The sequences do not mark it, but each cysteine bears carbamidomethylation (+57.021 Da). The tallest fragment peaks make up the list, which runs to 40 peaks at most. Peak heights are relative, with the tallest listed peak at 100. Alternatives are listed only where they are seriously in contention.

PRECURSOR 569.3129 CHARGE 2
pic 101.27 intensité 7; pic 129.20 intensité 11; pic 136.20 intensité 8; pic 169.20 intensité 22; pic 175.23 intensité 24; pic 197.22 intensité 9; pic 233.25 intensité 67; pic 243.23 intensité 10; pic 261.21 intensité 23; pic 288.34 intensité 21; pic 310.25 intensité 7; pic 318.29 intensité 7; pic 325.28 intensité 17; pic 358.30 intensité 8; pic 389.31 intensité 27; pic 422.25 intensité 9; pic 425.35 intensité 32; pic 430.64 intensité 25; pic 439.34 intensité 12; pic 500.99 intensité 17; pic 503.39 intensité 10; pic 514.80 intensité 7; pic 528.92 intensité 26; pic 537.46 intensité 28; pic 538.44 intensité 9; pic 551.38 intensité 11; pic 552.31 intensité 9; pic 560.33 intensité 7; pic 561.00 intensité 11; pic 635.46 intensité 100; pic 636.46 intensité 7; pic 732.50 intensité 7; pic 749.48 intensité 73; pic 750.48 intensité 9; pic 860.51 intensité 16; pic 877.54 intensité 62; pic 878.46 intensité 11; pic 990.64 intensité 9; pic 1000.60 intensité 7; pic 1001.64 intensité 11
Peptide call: M[Oxidation]LQNPIHLR (0.99)
PTMs: oxidation on M1; Chemical formula: C49H84N16O13S; Calculated monoisotopic mass: 1136.6124 Da; Cleavages seen: 8 of 8; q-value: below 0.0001
Peak assignments: y1 175.23; a2 233.25; b2-H2O 243.23; b2 261.21; y2 288.34; y5++ 318.29; b3 389.31; y3 425.35; y7++ 439.34; b4 503.39; y4 538.44; parent-H2O++ 560.33; y5 635.46; y5 isotope 636.46; y6-NH3 732.50; y6 749.48; y6 isotope 750.48; y7-NH3 860.51; y7 877.54; y7 isotope 878.46; y8 990.64

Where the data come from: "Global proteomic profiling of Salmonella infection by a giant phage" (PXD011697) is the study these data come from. Experimental condition: organism: Salmonella enterica serovar Typhimurium; material: cells; medium: M9CA medium with glucose. Proteins were digested with trypsin. Instrument: Orbitrap Fusion Lumos. MS2 resolution: low (0.5 m/z tolerance).